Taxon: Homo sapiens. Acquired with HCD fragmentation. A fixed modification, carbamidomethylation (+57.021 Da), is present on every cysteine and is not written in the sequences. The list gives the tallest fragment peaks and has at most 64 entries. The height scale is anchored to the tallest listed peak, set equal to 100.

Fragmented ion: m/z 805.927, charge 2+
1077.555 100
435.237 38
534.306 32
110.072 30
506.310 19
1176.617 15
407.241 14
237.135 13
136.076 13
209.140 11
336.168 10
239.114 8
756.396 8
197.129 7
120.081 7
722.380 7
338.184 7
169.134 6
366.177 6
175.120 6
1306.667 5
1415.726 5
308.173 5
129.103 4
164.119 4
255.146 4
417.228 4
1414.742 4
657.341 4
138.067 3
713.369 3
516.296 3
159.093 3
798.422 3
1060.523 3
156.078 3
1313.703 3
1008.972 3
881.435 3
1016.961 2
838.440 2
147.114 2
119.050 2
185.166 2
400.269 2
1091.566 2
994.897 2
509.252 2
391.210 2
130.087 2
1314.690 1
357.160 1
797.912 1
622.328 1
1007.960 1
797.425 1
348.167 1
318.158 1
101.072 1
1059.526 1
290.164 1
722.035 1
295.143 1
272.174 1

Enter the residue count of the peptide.
Peptide length = 14 residues.

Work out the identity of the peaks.
110.072  imm(H)
136.076  imm(Y)
169.134  a2
175.120  y1
197.129  b2
209.140  int HV-CO
237.135  int HV
239.114  int TH
318.158  int PTH-H2O
336.168  int PTH
338.184  y2
357.160  int PVC
407.241  a4
417.228  b4-H2O
435.237  b4
506.310  a5
509.252  y4
516.296  b5-H2O
534.306  b5
622.328  y5
657.341  y11 2+
756.396  y13 2+
797.425  parent-NH3 2+
881.435  y7
1060.523  y9-NH3
1077.555  y9
1176.617  y10
1414.742  y12

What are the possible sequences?
VPTHVPVCVLGNYR
Chance of being right: 99%

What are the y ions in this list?
y1, y2, y4, y5, y7, y9, y10, y11, y12 and y13.

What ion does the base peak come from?
At m/z 1077.555: y9, corresponding to the last 9 residues (PVCVLGNYR), charge 1+.